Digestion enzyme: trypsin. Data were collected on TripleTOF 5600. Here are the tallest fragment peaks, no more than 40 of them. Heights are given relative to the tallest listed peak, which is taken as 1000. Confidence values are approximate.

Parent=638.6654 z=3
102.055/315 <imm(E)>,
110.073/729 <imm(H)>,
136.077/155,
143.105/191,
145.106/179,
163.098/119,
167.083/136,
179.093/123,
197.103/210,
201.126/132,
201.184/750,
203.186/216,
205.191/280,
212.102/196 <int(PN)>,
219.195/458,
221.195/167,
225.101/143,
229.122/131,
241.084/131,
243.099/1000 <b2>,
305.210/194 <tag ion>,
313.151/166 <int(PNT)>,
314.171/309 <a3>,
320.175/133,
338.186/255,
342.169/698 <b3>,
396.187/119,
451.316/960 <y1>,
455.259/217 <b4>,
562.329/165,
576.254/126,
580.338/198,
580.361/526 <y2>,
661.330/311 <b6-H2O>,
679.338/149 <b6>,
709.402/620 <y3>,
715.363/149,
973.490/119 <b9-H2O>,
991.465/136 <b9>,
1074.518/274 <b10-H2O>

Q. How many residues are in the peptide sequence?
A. A total of 14 residues.

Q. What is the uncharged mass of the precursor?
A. The value is 1912.974 Da, the product of (m/z − 1.00728) and 3.

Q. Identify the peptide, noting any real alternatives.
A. [Acetyl]-AEVISHPNTTLEEK[iTRAQ8plex]
Posterior probability: 99%
Next best: none found